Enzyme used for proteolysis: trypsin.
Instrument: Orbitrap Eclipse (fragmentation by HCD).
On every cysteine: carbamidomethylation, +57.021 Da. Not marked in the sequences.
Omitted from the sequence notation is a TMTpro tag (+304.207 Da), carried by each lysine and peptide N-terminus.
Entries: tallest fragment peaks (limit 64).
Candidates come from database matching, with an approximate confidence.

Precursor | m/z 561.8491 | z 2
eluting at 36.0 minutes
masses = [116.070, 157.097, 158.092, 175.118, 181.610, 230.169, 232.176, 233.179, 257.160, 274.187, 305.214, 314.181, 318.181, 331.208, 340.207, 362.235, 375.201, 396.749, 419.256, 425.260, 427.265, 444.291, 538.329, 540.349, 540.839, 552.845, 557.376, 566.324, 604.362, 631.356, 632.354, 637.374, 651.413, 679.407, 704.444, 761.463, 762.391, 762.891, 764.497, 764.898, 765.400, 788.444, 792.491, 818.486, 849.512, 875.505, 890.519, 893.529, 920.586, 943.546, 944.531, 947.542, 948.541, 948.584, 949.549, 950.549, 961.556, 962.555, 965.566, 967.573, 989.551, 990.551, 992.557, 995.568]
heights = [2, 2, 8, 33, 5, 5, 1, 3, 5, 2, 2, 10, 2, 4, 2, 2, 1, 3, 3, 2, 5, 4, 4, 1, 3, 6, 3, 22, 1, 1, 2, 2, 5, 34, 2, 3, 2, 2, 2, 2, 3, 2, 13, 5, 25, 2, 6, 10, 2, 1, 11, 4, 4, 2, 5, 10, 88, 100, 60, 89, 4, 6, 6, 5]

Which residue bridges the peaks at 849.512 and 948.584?
A gap of 99.072 fits valine (V), residue mass 99.068.

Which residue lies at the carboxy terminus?
It is arginine (R).

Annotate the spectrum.
175.118 = y1 +R | 274.187 = y2 +V | 331.208 = y3 +G | 444.291 = y4 +L | 557.376 = y5 +L | 704.444 = y6 +F | 761.463 = y7 +G | 362.235 = b1 +G | 419.256 = b2 +G | 566.324 = b3 +F | 679.407 = b4 +L | 792.491 = b5 +L | 849.512 = b6 +G | 948.584 = b7 +V | 158.092 = y1-17 | 257.160 = y2-17 | 314.181 = y3-17 | 427.265 = y4-17 | 540.349 = y5-17 | 538.329 = a3 | 651.413 = a4 | 764.497 = a5 | 920.586 = a7 | 552.845 = precursor-18(2+) | 318.181 = int(GFL) | 305.214 = intact tag

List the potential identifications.
* GGFLLGVR (0.99)